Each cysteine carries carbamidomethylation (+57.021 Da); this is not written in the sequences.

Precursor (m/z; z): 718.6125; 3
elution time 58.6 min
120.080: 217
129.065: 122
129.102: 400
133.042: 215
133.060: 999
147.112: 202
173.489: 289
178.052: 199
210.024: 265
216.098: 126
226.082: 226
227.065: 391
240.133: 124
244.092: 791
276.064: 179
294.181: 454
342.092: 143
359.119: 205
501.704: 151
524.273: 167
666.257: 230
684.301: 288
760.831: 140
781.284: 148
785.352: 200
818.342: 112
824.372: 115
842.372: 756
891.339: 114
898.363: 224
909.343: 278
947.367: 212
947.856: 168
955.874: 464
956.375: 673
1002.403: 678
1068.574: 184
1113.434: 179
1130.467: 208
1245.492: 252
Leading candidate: DQDCDKFN[+0.9840]QCGTCTEFK (fairly high)
Modifications: deamidation on N8
Chemical formula: C86H128N24O35S3
Theoretical neutral mass: 2152.8136 Da
Error: +1.0 ppm
Intensity explained: 76%
Cleavages seen: 13 of 16
Precursor neutral mass: 2152.816 Da
Labelled peaks:
244.092  b2
842.372  y7
1002.403  y8
956.375  y15++ isotope
955.874  y15++
294.181  y2
129.102  y1-H2O
227.065  b2-NH3
684.301  y5
909.343  b7
1245.492  y10
226.082  b2-H2O
898.363  y14++
120.080  Imm-F
133.042  Imm-C(cam)
947.367  y15-NH3++
1130.467  y9
359.119  b3
147.112  y1
785.352  y6
276.064  internal-DC
1113.434  y9-NH3
524.273  y4
501.704  y8++
342.092  b3-NH3
760.831  y12++
216.098  a2
824.372  y7-H2O
891.339  b7-H2O
818.342  y13++

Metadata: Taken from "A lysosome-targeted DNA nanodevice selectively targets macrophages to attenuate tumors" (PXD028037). Origin (species): Mus musculus. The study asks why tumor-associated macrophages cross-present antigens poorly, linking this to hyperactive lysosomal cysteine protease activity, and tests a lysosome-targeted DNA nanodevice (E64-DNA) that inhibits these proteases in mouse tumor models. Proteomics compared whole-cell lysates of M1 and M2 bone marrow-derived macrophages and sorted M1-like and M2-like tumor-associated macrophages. For digestion, trypsin was used. Note that the data were acquired on Orbitrap Fusion Lumos with HCD fragmentation.